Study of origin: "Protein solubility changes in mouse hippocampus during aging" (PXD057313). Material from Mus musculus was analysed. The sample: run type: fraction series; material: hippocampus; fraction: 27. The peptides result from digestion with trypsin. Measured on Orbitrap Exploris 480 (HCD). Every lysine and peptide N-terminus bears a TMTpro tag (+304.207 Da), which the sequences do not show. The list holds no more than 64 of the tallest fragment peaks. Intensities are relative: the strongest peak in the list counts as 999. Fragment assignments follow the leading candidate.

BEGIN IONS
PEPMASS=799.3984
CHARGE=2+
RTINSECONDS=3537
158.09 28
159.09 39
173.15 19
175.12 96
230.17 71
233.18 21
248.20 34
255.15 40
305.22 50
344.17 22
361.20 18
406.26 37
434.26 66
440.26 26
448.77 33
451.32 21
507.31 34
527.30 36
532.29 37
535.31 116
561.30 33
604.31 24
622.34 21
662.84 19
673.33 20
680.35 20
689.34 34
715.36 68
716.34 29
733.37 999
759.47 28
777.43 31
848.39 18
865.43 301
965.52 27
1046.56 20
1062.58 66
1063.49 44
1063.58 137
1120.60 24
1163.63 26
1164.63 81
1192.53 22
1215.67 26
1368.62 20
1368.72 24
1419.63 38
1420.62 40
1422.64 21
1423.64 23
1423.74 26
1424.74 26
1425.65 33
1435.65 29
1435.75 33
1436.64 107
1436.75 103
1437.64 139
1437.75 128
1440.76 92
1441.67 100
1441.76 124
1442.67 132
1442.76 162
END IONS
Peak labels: 175.12 y1 | 361.20 y2 | 733.37 y6 | 848.39 y7 | 1063.49 y9 | 1192.53 y10 | 406.26 b1 | 535.31 b2 | 622.34 b3 | 865.43 b5 | 158.09 y1-NH3 | 344.17 y2-NH3 | 715.36 y6-H2O | 716.34 y6-NH3 | 507.31 a2 | 159.09 W immonium | 305.22 intact tag
Call: TESQDPTSSWR 99%
Formula: C61[13C]7H105N17[15N]2O25; Error: +7.4 ppm; Share of listed intensity explained: 44%; Bonds covered: 7 of 10; From protein: Bridge-like lipid transfer protein family member 1 (Bltp1, A2AAE1); Protein positions: 187-197; Taxon: Mus musculus; Stretches of unproven order: P6-S9
Probably co-isolated: ETPPGGNLSPAPR (2+), giving 440.26 y4 | 527.30 y5 | 965.52 y10 | 1062.58 y11 | 1163.63 y12